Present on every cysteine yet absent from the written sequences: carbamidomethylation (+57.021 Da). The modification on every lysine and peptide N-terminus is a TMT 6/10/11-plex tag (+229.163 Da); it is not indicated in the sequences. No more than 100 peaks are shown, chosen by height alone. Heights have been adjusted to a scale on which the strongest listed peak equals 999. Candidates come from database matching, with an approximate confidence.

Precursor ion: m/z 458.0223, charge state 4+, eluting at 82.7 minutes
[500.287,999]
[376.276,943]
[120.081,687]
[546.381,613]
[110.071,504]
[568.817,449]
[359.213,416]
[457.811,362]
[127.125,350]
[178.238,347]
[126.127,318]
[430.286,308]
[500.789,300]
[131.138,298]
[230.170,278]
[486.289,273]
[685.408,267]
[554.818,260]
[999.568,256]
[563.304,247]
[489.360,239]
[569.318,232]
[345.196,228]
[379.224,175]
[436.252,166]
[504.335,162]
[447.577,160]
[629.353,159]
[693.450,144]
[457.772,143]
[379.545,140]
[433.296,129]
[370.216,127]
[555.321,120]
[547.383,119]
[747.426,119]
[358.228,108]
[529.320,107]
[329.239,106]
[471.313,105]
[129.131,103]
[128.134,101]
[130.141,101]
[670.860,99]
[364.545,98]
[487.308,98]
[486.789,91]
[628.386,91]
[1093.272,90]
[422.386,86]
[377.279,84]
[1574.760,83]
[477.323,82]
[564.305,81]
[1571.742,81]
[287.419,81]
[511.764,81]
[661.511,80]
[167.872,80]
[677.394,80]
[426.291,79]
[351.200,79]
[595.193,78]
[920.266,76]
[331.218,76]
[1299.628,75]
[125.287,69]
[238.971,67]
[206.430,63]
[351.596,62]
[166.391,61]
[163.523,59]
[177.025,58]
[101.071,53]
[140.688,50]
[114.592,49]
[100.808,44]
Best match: IREEIEHFGIK
How sure: very high
Mass error: -0.6 ppm
Share of listed intensity explained: 55%
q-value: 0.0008
Precursor neutral mass: 1828.060 Da
Residues the ladder does not order: I1-E4, I5-E6
Ions assigned: y1 (376.276); y2 (489.360); y3 (546.381); y4 (693.450); b4++ (379.224); b6 (999.568); b6++ (500.287); b7++ (568.817); b7+++ (379.545); b9++ (670.860); b9+++ (447.577); b4-H2O++ (370.216); immonium H (110.071); immonium F (120.081); tag ion (230.170); tag reporter (126.127); tag reporter (127.125); tag reporter (128.134); tag reporter (129.131); tag reporter (130.141); tag reporter (131.138); y1 isotope (377.279); b6++ isotope (500.789); y3 isotope (547.383); b7++ isotope (569.318)

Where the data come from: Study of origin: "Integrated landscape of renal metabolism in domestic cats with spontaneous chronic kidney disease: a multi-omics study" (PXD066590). Sample origin: Felis catus. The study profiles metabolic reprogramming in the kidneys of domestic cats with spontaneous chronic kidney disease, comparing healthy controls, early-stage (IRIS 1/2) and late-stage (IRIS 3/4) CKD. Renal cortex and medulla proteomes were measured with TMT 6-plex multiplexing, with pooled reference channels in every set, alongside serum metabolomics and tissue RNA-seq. Conditions of this sample: material: kidney medulla. The proteins were cleaved with trypsin. Tandem mass spectra were obtained on Orbitrap Fusion Lumos.